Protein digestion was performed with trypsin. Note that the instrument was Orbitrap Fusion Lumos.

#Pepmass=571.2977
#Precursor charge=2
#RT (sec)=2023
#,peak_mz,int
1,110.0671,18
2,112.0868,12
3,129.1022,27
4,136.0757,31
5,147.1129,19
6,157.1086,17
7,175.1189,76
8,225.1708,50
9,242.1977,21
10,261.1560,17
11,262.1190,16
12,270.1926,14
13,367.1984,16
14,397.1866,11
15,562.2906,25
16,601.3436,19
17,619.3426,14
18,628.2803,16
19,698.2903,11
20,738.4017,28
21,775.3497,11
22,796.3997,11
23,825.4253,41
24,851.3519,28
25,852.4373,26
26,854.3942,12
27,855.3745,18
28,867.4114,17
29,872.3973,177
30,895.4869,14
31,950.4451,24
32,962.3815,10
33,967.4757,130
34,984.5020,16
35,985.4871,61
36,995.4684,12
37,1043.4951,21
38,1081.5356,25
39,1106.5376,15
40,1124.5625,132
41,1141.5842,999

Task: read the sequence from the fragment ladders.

With m/z 571.2977 and charge 2+, the precursor has a neutral mass of 1140.581 Da.

y-ion ladder, read starting at the C-terminus, from H2O plus a proton (19.018):
y1 175.1189: +156.1011 = R
y 628.2803: +453.1614 = residues left unassigned
y 775.3497: +147.0694 = F
y 872.3973: +97.0476 = P
y 985.4871: +113.0898 = L/I
Remaining mass between the last y ion and MH+: 156.10 = R

The b series goes from the N-terminus, and its starting value is a proton (1.007):
b2 270.1926: +269.1853 = a gap (could be L/I + R, in either order)
b 601.3436: +331.1510 = residues left unassigned
b 738.4017: +137.0581 = H
b 852.4373: +114.0356 = N
b 967.4757: +115.0384 = D
Subtracting water and the last b ion from MH+: 156.10 = R

Given the precursor mass, the b ion at 601.3436 and the y ion at 628.2803 break bonds that are 87.03 apart: S

The assignment is RIPFSHNDR, and calculation gives its mass as 1140.579 Da. Telling L from I takes more than these masses.

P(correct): 99%
Matched peaks: y1 at 175.1189, y5 at 628.2803, y6 at 775.3497, y7 at 872.3973, y8 at 985.4871, b2 at 270.1926, b5 at 601.3436, b6 at 738.4017, b7 at 852.4373, b8 at 967.4757, y1-H2O at 157.1086, y4-H2O 2+ at 262.1190, y7-H2O at 854.3942, y7-NH3 at 855.3745, b8-NH3 at 950.4451, a2 at 242.1977, parent-H2O 2+ at 562.2906, parent at 1141.5842, internal PFSHND at 698.2903, imm R-NH3 at 112.0868